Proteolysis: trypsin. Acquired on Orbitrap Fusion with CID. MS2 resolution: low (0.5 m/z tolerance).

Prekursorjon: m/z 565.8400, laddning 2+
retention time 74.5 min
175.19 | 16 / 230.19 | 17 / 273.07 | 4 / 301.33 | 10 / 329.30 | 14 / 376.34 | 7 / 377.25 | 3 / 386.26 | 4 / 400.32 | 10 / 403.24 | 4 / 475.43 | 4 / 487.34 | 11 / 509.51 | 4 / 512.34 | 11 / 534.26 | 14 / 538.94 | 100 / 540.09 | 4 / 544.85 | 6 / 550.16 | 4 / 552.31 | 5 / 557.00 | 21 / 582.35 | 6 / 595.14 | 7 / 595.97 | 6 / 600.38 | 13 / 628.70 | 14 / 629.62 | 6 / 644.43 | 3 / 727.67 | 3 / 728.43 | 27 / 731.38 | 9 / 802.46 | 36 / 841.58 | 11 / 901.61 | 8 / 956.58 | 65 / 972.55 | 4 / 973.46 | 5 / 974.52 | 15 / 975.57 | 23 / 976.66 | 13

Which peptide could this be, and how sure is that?
[+229.1629]-VASIQLDR
Est. probability: 0.99
Other possibilities: none found

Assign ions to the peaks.
175.19: y1+, 273.07: y2-NH3+, 301.33: a1+, 329.30: b1+, 386.26: y3-NH3+, 400.32: b2+, 403.24: y3+, 487.34: b3+, 557.00: precursor-H2O++, 582.35: b4-H2O+, 600.38: b4+, 644.43: y5+, 728.43: b5+, 731.38: y6+, 802.46: y7+, 841.58: b6+, 956.58: b7+

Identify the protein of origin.
Translational elongation factor EF-1 alpha (PAPYR_4415, A0ABQ8UQ44), residues 716 to 723.